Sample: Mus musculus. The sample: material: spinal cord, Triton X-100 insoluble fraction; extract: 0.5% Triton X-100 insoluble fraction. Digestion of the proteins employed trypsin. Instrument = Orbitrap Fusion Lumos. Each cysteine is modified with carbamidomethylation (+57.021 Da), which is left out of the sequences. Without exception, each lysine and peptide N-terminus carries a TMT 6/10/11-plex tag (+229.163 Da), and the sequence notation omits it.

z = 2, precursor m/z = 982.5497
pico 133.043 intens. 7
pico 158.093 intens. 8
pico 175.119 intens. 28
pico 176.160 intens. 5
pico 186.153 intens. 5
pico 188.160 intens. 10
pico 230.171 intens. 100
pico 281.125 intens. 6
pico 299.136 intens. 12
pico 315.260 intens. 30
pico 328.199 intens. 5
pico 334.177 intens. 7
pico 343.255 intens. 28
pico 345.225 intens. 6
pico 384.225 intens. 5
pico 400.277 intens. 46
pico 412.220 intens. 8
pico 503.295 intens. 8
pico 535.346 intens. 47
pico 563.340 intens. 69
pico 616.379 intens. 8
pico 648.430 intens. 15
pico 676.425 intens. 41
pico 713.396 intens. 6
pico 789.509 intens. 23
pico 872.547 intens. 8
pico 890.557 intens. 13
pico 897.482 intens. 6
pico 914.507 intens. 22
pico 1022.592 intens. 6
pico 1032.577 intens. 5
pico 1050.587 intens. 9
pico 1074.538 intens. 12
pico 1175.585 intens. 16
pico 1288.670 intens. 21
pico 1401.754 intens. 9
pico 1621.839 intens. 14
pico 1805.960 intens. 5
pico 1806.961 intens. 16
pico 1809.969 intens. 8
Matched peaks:
- y1 +R, 175.119
- y3 +GL, 345.225
- y5 +GT, 503.295
- y6 +L, 616.379
- y9 +PSN, 914.507
- y10 +C, 1074.538
- y11 +T, 1175.585
- y12 +L, 1288.670
- y13 +I, 1401.754
- y15 +GY, 1621.839
- b1 +L, 343.255
- b2 +G, 400.277
- b3 +Y, 563.340
- b4 +I, 676.425
- b5 +L, 789.509
- b6 +T, 890.557
- b7 +C, 1050.587
- y1-NH3, 158.093
- y3-NH3, 328.199
- y7-NH3, 713.396
- y9-NH3, 897.482
- b6-H2O, 872.547
- b7-H2O, 1032.577
- a1, 315.260
- a3, 535.346
- a4, 648.430
- a7, 1022.592
- internal-PSN-H2O, 281.125
- internal-PSN, 299.136
- internal-GYI, 334.177
- internal-PSNL, 412.220
- immonium C(cam), 133.043
- whole tag, 230.171
Interpretation: LGYILTCPSNLGTGLR, confident
Modifications: only the fixed ones; Chemical formula: C84[13C]4H147N22[15N]O25S; Calculated monoisotopic mass: 1963.0764 Da; Explained intensity: 92%; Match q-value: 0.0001